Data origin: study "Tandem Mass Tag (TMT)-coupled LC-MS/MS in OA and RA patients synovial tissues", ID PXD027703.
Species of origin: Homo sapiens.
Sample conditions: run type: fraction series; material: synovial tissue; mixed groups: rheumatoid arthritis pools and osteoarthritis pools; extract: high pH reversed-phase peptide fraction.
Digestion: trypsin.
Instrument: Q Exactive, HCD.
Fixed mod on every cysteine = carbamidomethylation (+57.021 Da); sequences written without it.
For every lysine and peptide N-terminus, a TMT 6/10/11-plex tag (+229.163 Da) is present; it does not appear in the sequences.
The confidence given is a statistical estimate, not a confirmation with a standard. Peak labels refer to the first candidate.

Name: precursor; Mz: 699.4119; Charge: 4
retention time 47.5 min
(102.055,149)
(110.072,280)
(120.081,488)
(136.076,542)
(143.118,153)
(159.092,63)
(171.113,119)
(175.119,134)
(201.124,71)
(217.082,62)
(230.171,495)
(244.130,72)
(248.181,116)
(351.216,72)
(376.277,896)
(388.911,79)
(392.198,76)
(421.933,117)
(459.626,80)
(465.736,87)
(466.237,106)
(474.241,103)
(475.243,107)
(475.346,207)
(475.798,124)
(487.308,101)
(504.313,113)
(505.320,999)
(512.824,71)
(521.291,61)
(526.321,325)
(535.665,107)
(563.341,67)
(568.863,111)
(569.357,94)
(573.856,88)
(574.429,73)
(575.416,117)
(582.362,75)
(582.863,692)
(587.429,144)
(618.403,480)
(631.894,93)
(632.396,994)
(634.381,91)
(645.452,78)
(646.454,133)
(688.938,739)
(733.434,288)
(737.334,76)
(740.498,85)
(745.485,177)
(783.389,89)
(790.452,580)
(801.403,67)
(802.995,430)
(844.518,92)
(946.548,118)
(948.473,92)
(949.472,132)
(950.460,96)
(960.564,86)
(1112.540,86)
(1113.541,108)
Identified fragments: 376.277 (y1) | 505.320 (y2) | 618.403 (y3) | 733.434 (y4) | 790.452 (y5) | 960.564 (y7) | 587.429 (b1) | 475.798 (b4++) | 526.321 (b5++) | 351.216 (b5+++) | 582.863 (b6++) | 388.911 (b6+++) | 632.396 (b7++) | 421.933 (b7+++) | 688.938 (b8++) | 459.626 (b8+++) | 745.485 (b9++) | 802.995 (b10++) | 535.665 (b10+++) | 946.548 (b13++) | 487.308 (y2-H2O) | 573.856 (b6-H2O++) | 844.518 (b11-H2O++) | 143.118 (int. GL-CO) | 171.113 (int. GL) | 217.082 (int. DT) | 102.055 (imm E) | 110.072 (imm H) | 230.171 (intact tag)
Potential peptides:
#1 KPEHTLVLLDTEGLGDIEK	0.99
Modified residues: only the fixed ones
Precursor mass error: +3.2 ppm
Intensity explained: 68%
Bond coverage: 15 of 18
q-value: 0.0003
Source protein: Guanylate-binding protein 2 (GBP2, P32456)
Observed mass: 2793.618 Da